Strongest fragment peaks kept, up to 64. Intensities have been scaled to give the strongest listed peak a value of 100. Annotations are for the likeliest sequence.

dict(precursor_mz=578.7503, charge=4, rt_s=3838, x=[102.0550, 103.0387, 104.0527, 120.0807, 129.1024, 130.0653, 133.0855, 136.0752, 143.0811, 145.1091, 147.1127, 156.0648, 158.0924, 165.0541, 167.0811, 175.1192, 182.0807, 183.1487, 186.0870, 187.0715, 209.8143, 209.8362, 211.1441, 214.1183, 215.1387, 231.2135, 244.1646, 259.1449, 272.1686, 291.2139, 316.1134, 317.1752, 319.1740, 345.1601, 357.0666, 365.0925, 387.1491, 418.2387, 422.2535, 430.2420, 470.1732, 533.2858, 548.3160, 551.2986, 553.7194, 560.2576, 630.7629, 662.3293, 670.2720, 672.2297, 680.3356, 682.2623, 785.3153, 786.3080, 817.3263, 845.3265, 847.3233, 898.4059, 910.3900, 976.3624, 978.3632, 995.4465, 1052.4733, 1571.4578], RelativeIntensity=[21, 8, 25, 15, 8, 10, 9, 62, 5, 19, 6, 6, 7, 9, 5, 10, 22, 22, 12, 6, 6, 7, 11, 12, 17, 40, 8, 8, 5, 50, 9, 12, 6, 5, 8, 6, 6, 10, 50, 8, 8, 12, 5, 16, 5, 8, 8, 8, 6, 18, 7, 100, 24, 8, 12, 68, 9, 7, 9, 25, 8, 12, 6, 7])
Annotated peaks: 102.0550: imm E, 104.0527: imm M, 136.0752: imm Y, 143.0811: internal AA, 145.1091: intact tag, 158.0924: internal NA-CO, 186.0870: internal NA, 187.0715: internal AD, 214.1183: internal VN, 291.2139: y1, 319.1740: b2, 345.1601: internal MVN, 418.2387: b3, 422.2535: y2, 533.2858: y3-H2O, 551.2986: y3, 662.3293: y4-H2O, 680.3356: y4, 682.2623: b5, 817.3263: a6, 845.3265: b6, 910.3900: y6, 976.3624: b7, 1052.4733: y8
Proposed peptide: (+144.10)-SSVC(+45.99)DYMVNAAADDEEMK(+144.10)
ID confidence: firm, 99%
Alternative assignments: none
Chemical formula: C88[13C]6H150N22[15N]2O35S4 | Monoisotopic mass: 2310.9720 Da | Precursor mass error: +0.0 ppm | Measured neutral mass: 2310.972 Da

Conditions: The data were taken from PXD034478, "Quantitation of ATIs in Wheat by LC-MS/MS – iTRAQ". Species in the dataset: Triticum aestivum and Triticum turgidum subsp. durum. Recorded for this sample: material: wholemeal flour (grain); extract: total extractable protein (50% 1-propanol, Tris-HCl, DTT), tryptic peptides; itraq mix: control cultivar (114, 116) and ATI-silenced line (115, 117). Proteins were digested with trypsin. Tandem mass spectra were obtained on Q Exactive HF.